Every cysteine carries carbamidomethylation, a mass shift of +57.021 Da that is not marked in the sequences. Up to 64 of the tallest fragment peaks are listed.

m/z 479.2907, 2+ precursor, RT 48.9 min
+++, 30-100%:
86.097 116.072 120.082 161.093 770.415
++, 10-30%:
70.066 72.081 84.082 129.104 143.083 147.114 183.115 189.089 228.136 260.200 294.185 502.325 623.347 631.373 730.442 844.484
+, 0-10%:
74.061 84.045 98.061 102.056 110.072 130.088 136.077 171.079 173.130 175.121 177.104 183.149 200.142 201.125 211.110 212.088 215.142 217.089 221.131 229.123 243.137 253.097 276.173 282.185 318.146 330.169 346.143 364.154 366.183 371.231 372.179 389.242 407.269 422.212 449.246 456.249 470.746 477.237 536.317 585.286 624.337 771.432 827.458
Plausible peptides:
  LNVELELK - 99%
PTMs: none
Molecular formula: C43H76N10O14
Theoretical neutral mass: 956.5542 Da
Precursor mass error: +13.1 ppm
Matched intensity: 41%
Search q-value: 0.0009
Source protein: T-complex protein 1 subunit eta (CCT7, Q99832)
Precursor neutral mass: 956.567 Da
Specificity: one end was not made by the enzyme
Order not fixed by the main ion series: none
Peak annotations: L/I immonium at 86.097 | y1 at 147.114 | b2 at 228.136 | y1-H2O at 129.104 | y6 at 730.442 | y2 at 260.200 | V immonium at 72.081 | y4 at 502.325 | y5 at 631.373 | K-NH3 immonium at 84.082 | y7 at 844.484 | y1-NH3 at 130.088 | b2-NH3 at 211.110 | E-H2O immonium at 84.045 | E immonium at 102.056 | a2 at 200.142 | y7-NH3 at 827.458 | y3-H2O at 371.231 | y3 at 389.242 | int(ELE) at 372.179 | b4 at 456.249

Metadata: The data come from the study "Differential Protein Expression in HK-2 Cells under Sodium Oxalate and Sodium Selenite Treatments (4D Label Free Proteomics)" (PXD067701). Sample: Homo sapiens. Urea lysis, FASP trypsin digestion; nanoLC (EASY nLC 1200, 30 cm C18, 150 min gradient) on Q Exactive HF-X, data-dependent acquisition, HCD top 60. Experimental condition: strain: HK-2; material: cells. The proteins had been digested by trypsin. Spectra were acquired by HCD fragmentation.